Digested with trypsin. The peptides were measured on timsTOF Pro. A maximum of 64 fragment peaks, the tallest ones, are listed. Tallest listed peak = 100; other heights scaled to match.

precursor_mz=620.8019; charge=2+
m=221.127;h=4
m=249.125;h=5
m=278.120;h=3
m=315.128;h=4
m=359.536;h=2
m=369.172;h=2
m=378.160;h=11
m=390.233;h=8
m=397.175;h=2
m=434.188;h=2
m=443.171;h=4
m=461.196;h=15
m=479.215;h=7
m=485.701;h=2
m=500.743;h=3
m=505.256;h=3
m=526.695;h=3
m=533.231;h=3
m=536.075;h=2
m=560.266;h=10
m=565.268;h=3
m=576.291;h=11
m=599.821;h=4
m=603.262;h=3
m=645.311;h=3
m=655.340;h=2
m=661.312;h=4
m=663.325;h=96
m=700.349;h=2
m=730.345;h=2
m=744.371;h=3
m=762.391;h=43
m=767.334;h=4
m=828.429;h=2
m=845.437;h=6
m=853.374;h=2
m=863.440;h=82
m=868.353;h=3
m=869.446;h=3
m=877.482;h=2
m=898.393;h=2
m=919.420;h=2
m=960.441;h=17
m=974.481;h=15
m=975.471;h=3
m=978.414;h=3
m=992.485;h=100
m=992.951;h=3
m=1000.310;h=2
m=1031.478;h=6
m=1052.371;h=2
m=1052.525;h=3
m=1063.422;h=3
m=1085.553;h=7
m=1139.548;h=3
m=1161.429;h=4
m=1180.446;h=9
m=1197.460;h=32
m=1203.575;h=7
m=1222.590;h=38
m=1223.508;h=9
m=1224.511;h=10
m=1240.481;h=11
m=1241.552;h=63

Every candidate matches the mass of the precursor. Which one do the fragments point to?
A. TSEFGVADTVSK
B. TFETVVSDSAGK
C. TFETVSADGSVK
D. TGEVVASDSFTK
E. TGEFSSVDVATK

It is C, TFETVSADGSVK.

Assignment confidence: high, 99%
Ions assigned:
* 221.127 = a2
* 249.125 = b2
* 378.160 = b3
* 390.233 = y4
* 461.196 = b4-H2O
* 479.215 = b4
* 505.256 = y5
* 560.266 = b5-H2O
* 576.291 = y6
* 645.311 = y7-H2O
* 663.325 = y7
* 744.371 = y8-H2O
* 762.391 = y8
* 845.437 = y9-H2O
* 863.440 = y9
* 974.481 = y10-H2O
* 975.471 = y10-NH3
* 992.485 = y10
* 1139.548 = y11